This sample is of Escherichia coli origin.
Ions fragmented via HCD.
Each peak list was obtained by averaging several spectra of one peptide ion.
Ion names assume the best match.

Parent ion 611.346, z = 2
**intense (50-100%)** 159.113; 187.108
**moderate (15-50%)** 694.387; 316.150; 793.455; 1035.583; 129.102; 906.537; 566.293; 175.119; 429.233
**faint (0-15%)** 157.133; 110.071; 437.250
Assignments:
- y1 +R, 175.119
- y3 +YV, 437.250
- y4 +E, 566.293
- y5 +K, 694.387
- y6 +V, 793.455
- y7 +L, 906.537
- y8 +E, 1035.583
- b2 +SV, 187.108
- b3 +E, 316.150
- b4 +L, 429.233
- a2, 159.113
Putative peptide: SVELVKEYVR
Estimated confidence: firm
Molecular formula: C55H92N14O17; Monoisotopic mass: 1220.6765 Da; Share of listed intensity explained: 88%; Bonds covered: 7 of 9; Protein's organism: Escherichia coli